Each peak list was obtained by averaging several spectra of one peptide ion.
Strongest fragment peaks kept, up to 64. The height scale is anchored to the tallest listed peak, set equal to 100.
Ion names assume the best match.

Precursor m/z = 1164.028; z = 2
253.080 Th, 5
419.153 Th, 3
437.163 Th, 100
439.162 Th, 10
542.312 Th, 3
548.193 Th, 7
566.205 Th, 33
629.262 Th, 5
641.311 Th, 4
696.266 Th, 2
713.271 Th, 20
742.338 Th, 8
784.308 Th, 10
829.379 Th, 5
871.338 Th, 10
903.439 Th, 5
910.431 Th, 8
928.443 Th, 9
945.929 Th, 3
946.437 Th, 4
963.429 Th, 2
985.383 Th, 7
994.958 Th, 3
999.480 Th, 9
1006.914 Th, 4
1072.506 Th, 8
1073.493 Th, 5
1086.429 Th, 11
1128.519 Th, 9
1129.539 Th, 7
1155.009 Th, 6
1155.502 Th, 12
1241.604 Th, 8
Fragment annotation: 253.080 is y2 +SM(+15.99), 437.163 is y4 +PS, 566.205 is y5 +E, 713.271 is y6 +F, 784.308 is y7 +A, 871.338 is y8 +S, 985.383 is y9 +N, 1086.429 is y10 +T, 629.262 is b5, 742.338 is b6 +L, 829.379 is b7 +S, 928.443 is b8 +V, 999.480 is b9 +A, 1128.519 is b10 +E, 1241.604 is b11 +I, 945.929 is b17++, 419.153 is y4-H2O, 548.193 is y5-H2O, 910.431 is b8-H2O, 1155.009 is precursor-H2O++, 1155.502 is precursor-NH3++, 946.437 is b17++ M+1, 1129.539 is b10 M+1
Peptide call: AYHEQLSVAEITNSAFEPSSM(+15.99)
Match confidence: near certain, 99%
Next best: none
Modifications: oxidation on M21
Chemical formula: C100H151N25O37S
Calculated mass: 2326.0423 Da
Intensity explained: 86%
Cleavages seen: 14 of 20
Order not shown by the fragments: A1-Q5, P18-S19, S20-M21

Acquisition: This one is from Zea mays. Fragment ions were generated by CID.